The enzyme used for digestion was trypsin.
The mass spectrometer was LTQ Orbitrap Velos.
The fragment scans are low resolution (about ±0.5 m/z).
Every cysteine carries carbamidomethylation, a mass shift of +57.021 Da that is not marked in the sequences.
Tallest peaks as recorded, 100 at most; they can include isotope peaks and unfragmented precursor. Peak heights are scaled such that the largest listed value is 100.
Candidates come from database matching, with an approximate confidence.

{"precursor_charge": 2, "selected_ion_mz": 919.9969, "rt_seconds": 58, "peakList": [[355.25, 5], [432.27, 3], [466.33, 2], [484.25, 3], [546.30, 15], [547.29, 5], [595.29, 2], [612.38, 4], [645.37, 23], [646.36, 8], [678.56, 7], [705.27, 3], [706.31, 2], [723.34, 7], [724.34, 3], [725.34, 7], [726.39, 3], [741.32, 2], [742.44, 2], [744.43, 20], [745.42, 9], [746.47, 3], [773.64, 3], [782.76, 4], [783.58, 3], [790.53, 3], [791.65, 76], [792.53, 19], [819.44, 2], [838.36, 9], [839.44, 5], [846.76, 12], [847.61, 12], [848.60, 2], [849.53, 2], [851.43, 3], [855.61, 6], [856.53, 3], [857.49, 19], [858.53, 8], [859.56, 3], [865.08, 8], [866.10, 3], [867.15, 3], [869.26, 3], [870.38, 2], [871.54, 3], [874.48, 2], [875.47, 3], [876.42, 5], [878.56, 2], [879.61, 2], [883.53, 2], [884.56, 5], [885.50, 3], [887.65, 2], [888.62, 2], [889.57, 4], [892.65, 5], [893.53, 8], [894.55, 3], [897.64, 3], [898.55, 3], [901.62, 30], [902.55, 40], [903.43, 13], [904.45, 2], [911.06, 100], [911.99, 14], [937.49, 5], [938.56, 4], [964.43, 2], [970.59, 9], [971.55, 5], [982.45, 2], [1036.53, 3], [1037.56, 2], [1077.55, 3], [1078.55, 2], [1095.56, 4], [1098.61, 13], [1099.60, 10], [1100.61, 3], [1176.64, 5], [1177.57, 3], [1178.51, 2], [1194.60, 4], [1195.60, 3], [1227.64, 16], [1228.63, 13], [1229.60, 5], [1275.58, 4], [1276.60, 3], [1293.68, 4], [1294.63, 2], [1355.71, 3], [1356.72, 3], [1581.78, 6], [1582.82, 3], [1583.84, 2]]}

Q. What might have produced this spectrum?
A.
* EQPEKEQLLVVNLSGR	near certain, 99%

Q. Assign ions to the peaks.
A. 355.25 b3 | 432.27 y4 | 484.25 b4 | 546.30 y5 | 547.29 y5 13C | 595.29 b5-NH3 | 612.38 b5 | 645.37 y6 | 646.36 y6 13C | 723.34 b6-H2O | 741.32 b6 | 744.43 y7 | 745.42 y7 13C | 791.65 y14++ | 851.43 b7-H2O | 857.49 y8 | 858.53 y8 13C | 911.06 prec-H2O++ | 964.43 b8-H2O | 970.59 y9 | 971.55 y9 13C | 982.45 b8 | 1077.55 b9-H2O | 1095.56 b9 | 1098.61 y10 | 1099.60 y10 13C | 1176.64 b10-H2O | 1194.60 b10 | 1195.60 b10 13C | 1227.64 y11 | 1228.63 y11 13C | 1293.68 b11 | 1294.63 b11 13C | 1355.71 y12 | 1356.72 y12 13C | 1581.78 y14 | 1582.82 y14 13C

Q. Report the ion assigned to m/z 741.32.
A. m/z 741.32 is labelled b6, which refers to the first 6 residues (EQPEKE), charge 1+.